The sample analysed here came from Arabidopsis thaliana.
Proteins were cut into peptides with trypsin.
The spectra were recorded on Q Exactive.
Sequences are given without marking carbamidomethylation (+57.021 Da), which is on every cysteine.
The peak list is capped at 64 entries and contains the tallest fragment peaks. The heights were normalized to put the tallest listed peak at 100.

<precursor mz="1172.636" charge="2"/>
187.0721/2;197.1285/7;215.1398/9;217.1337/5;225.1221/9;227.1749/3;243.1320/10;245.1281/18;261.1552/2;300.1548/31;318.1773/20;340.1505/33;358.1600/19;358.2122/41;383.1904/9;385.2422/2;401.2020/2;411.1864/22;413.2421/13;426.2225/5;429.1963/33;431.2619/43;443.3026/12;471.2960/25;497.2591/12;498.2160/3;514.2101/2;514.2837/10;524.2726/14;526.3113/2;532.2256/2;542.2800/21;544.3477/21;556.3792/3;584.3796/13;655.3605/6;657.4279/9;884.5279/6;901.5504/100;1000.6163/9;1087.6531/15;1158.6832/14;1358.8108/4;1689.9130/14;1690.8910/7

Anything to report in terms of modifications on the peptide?
No, none.

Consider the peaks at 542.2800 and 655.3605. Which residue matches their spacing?
The two peaks differ by 113.0805; this matches leucine or isoleucine (L/I), residue mass 113.0841.

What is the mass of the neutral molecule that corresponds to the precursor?
The expression (m/z − 1.00728) × 2 evaluates to 2343.257 Da.

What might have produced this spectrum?
1) ELDALLSDESLASVPFLILGNK (prob. 0.99)

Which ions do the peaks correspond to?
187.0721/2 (internal DA);197.1285/7 (internal VP);215.1398/9 (a2);217.1337/5 (internal PF-CO);225.1221/9 (b2-H2O);227.1749/3 (internal LL);243.1320/10 (b2);245.1281/18 (internal PF);261.1552/2 (y2);300.1548/31 (internal LDA);318.1773/20 (y3);340.1505/33 (b3-H2O);358.1600/19 (b3);358.2122/41 (internal PFL);383.1904/9 (unassigned);385.2422/2 (internal ALLS);401.2020/2 (a4);411.1864/22 (b4-H2O);413.2421/13 (unassigned);426.2225/5 (unassigned);429.1963/33 (b4);431.2619/43 (y4);443.3026/12 (unassigned);471.2960/25 (internal PFLI);497.2591/12 (unassigned);498.2160/3 (unassigned);514.2101/2 (unassigned);514.2837/10 (a5);524.2726/14 (b5-H2O);526.3113/2 (unassigned);532.2256/2 (unassigned);542.2800/21 (b5);544.3477/21 (y5);556.3792/3 (unassigned);584.3796/13 (internal PFLIL);655.3605/6 (b6);657.4279/9 (y6);884.5279/6 (y8-NH3);901.5504/100 (y8);1000.6163/9 (y9);1087.6531/15 (y10);1158.6832/14 (y11);1358.8108/4 (y13);1689.9130/14 (y16);1690.8910/7 (unassigned)

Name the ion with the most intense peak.
The ion y8 gives the peak at m/z 901.5504; it corresponds to the last 8 residues (PFLILGNK), charge 1+.

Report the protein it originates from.
Small COPII coat GTPase SAR1A (SAR1A, O04834), residues 109 to 130.

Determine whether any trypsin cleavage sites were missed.
No, none.

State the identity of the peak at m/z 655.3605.
It is b6 at m/z 655.3605: the first 6 residues (ELDALL), charge 1+.